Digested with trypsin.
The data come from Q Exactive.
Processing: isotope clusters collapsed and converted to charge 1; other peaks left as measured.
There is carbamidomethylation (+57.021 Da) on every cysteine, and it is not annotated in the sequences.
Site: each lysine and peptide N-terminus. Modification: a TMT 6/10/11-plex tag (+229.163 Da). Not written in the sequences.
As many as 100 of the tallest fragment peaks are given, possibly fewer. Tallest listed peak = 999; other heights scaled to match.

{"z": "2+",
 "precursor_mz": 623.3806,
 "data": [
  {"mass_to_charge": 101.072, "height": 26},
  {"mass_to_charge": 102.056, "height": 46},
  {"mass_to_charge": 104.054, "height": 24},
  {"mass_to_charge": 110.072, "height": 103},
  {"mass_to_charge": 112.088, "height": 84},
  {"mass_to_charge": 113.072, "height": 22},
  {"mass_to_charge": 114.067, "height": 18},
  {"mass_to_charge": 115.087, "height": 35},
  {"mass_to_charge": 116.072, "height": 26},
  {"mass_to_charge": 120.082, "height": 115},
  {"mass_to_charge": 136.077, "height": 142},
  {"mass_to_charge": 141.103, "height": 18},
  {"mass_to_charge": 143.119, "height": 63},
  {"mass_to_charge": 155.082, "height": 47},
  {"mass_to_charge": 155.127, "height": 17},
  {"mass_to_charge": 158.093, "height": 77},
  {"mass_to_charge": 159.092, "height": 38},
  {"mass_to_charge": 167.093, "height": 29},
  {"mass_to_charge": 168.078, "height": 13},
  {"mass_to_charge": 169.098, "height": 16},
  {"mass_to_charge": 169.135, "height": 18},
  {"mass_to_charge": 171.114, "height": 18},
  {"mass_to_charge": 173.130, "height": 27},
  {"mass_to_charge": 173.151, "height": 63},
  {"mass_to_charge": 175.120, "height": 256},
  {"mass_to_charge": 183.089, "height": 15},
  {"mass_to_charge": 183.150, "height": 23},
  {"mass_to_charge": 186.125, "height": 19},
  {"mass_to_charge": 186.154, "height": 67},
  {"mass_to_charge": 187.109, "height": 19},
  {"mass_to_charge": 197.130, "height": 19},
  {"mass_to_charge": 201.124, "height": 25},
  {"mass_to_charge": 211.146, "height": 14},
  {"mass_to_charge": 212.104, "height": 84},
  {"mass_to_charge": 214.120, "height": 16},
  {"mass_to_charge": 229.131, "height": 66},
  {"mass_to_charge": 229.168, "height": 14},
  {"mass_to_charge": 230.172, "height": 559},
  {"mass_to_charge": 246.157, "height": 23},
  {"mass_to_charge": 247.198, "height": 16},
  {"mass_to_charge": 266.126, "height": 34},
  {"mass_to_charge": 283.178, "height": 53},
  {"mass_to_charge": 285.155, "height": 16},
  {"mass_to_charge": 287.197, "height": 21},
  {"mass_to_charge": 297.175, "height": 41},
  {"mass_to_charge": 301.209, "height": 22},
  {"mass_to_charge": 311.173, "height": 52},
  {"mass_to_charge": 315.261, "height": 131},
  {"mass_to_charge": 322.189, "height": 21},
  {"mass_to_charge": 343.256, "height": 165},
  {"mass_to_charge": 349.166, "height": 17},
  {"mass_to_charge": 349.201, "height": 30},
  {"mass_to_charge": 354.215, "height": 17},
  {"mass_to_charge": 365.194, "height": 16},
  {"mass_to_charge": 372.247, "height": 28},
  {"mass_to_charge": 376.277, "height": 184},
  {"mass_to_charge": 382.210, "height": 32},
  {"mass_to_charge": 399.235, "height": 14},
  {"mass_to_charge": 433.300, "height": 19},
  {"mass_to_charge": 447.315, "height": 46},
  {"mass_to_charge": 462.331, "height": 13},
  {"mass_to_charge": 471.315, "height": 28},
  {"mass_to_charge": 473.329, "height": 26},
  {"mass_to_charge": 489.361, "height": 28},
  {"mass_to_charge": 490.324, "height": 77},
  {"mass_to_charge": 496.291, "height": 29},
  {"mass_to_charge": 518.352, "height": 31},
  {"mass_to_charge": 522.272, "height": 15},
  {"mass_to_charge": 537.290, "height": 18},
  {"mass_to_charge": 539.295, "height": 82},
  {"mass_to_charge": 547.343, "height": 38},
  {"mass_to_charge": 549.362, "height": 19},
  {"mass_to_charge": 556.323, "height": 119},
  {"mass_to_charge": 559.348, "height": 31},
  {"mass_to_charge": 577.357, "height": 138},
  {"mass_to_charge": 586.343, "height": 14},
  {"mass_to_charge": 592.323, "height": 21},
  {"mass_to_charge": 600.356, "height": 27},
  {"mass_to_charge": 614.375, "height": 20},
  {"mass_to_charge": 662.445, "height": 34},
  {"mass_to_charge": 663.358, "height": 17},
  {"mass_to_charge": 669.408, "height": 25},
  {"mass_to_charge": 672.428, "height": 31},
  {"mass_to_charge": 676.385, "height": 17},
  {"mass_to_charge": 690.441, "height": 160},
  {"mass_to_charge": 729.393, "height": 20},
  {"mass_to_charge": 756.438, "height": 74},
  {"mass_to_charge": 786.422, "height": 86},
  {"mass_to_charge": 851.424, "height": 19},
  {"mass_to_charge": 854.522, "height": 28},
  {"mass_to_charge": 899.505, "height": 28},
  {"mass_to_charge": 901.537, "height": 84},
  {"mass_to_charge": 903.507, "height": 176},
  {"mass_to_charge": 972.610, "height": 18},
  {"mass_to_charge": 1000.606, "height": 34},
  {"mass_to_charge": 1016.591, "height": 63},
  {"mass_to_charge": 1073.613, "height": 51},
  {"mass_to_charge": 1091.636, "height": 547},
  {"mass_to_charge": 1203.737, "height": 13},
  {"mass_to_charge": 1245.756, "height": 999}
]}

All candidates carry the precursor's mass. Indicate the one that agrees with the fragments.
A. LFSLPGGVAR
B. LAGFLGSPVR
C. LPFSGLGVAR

A
Match counts for b and y ions: 12 for A, 4 for B and 6 for C.

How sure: 99%
Peak labels:
- Imm-R-NH3, 112.088
- Imm-F, 120.082
- y1-NH3, 158.093
- y1, 175.120
- internal-PGG, 212.104
- internal-GGV, 214.120
- y2-NH3, 229.131
- cleaved tag, 230.172
- y2, 246.157
- internal-GGVA, 285.155
- internal-PGGV, 311.173
- a1, 315.261
- b1, 343.256
- internal-PGGVA, 382.210
- a2, 462.331
- b2, 490.324
- y6-NH3, 539.295
- a3, 549.362
- y6, 556.323
- b3-H2O, 559.348
- b3, 577.357
- parent-H2O²⁺, 614.375
- a4, 662.445
- y7, 669.408
- b4-H2O, 672.428
- b4, 690.441
- y8, 756.438
- b7, 901.537
- y9, 903.507
- a8, 972.610
- b8, 1000.606
- parent, 1245.756